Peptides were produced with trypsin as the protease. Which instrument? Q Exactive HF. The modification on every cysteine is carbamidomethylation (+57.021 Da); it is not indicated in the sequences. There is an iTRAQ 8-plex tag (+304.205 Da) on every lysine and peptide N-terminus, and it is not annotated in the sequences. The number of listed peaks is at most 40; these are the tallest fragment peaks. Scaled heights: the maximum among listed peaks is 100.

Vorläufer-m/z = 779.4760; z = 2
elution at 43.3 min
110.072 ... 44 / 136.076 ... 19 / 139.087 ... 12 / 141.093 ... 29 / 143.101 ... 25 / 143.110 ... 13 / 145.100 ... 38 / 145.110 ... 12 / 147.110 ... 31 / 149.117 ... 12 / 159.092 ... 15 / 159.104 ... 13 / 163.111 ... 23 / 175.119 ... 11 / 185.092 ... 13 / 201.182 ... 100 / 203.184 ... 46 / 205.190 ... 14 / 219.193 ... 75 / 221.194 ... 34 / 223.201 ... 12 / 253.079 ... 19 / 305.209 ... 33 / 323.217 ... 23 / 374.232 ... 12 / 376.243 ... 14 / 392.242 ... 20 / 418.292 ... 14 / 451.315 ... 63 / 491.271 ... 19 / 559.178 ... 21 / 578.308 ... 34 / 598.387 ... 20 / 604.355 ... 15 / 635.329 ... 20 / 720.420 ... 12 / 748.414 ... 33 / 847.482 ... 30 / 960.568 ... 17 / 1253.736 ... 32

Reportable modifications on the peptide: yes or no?
Modifications to report: none.

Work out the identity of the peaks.
y(1) 451.32, y(2) 598.39, b(1) 392.24, b(3) 578.31, b(4) 635.33, b(5) 748.41, b(6) 847.48, b(7) 960.57, a(5) 720.42

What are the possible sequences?
  SADGIVLFK - confident